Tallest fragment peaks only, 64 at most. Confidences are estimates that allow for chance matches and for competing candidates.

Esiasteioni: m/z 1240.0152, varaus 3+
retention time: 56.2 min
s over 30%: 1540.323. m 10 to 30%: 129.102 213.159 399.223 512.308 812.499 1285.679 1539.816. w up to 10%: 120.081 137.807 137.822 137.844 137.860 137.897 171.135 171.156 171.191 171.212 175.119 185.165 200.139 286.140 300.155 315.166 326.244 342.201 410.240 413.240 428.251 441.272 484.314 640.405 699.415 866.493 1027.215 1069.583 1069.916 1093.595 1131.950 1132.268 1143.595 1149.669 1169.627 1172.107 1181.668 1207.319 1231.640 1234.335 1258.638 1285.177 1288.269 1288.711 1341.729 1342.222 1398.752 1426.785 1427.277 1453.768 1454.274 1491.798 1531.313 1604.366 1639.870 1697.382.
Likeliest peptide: VLIDAKPEGLLPEWLRFLNGVVDSEDLPLNISR
ID confidence: 0.90
Chemical formula: C170H273N43O50; Calculated mass: 3717.0141 Da; Precursor error: +2.6 ppm; Explained intensity: 42%; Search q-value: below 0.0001; From protein: Chaperone protein HtpG (htpG, B2UP42); Location: 291-323; Species: Akkermansia muciniphila; Precursor neutral mass: 3717.024 Da
What each peak is:
1539.816	y27²⁺
812.499	y7
1285.679	y22²⁺ isotope
512.308	b5
213.159	b2
1143.595	y10
441.272	b4
1427.277	y25²⁺ isotope
640.405	b6
185.165	a2
484.314	a5
413.240	int. LIDA
1285.177	y22²⁺
315.166	int. DAK
1342.222	y23²⁺ isotope
300.155	int. IDA
1234.335	prec-NH3³⁺
1531.313	y27-NH3²⁺
699.415	y6
1426.785	y25²⁺
428.251	int. IDAK
1172.107	y20²⁺
342.201	int. LID
1149.669	b11
1341.729	y23²⁺
1258.638	y11
1453.768	b26²⁺
326.244	b3
866.493	b8
175.119	y1
120.081	immonium F

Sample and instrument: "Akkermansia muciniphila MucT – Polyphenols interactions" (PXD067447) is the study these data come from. The sample material stems from Akkermansia muciniphila ATCC BAA-835. Sample details: strain: MucT (ATCC BAA-835); material: cells; medium: basal medium; treatment: vehicle control; time: 12 h. The proteins underwent trypsin digestion. MS instrument: Orbitrap Exploris 480 | fragmentation: HCD.